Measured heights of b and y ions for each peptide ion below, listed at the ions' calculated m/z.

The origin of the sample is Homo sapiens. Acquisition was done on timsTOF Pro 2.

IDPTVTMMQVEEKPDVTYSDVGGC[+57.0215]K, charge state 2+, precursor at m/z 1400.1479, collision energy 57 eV
307.143 (52%) [y_2]
421.186 (95%) [y_4]
427.219 (63%) [b_4]
520.255 (100%) [y_5]
627.335 (44%) [b_6]
635.282 (94%) [y_6]
722.314 (91%) [y_7]
758.375 (91%) [b_7]
885.377 (62%) [y_8]
889.416 (54%) [b_8]
986.425 (42%) [y_9]
1017.474 (99%) [b_9]
1085.493 (40%) [y_10]
1116.543 (37%) [b_10]
1245.585 (82%) [b_11]
1297.573 (38%) [y_12]
1425.668 (83%) [y_13]

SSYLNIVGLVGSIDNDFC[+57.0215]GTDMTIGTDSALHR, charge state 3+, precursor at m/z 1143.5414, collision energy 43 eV
485.259 (93%) [y_9++]
583.331 (78%) [y_5]
678.346 (97%) [b_6]
777.414 (20%) [b_7]
856.427 (100%) [y_8]
947.520 (82%) [b_9]
969.511 (35%) [y_9]
1103.609 (25%) [b_11]
1192.018 (67%) [y_22++]
1201.599 (68%) [y_11]
1241.552 (57%) [y_23++]
1326.605 (60%) [y_25++]
1647.822 (15%) [b_16]

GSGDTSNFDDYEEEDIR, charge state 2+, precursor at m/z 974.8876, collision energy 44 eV
288.203 (100%) [y_2]
317.109 (38%) [b_4]
403.230 (56%) [y_3]
418.157 (29%) [b_5]
505.189 (82%) [b_6]
532.273 (60%) [y_4]
619.232 (55%) [b_7]
661.315 (87%) [y_5]
766.300 (52%) [b_8]
790.358 (65%) [y_6]
881.327 (36%) [b_9]
953.421 (50%) [y_7]
996.354 (39%) [b_10]
1068.448 (62%) [y_8]
1183.475 (72%) [y_9]
1330.543 (33%) [y_10]
1531.618 (43%) [y_12]

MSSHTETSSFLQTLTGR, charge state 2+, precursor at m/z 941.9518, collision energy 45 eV
547.320 (81%) [y_5]
673.261 (8%) [b_6]
675.378 (64%) [y_6]
774.309 (94%) [b_7]
788.462 (68%) [y_7]
861.341 (89%) [b_8]
935.531 (100%) [y_8]
1022.563 (91%) [y_9]
1109.595 (79%) [y_10]
1339.685 (34%) [y_12]
1440.733 (66%) [y_13]

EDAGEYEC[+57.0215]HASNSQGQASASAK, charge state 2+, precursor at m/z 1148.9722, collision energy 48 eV
534.288 (100%) [y_6]
719.368 (89%) [y_8]
847.427 (91%) [y_9]
934.459 (36%) [y_10]
1091.373 (52%) [b_9]
1162.411 (33%) [b_10]
1206.571 (56%) [y_13]
1343.630 (54%) [y_14]

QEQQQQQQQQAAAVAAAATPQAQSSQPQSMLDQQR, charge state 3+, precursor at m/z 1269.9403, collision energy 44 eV
431.236 (61%) [y_3]
514.226 (44%) [b_4]
546.263 (51%) [y_4]
770.343 (35%) [b_6]
877.420 (44%) [y_7]
898.401 (34%) [b_7]
914.934 (62%) [y_16++]
965.458 (60%) [y_17++]
1000.976 (60%) [y_18++]
1026.460 (78%) [b_8]
1036.495 (100%) [y_19++]
1072.013 (63%) [y_20++]
1102.531 (54%) [y_9]
1107.532 (41%) [y_21++]
1154.518 (29%) [b_9]
1157.066 (77%) [y_22++]
1230.590 (20%) [y_10]
1282.577 (51%) [b_10]
1327.651 (53%) [y_26++]
1353.614 (60%) [b_11]
1404.654 (27%) [y_12]
1424.651 (23%) [b_12]
1594.757 (46%) [b_14]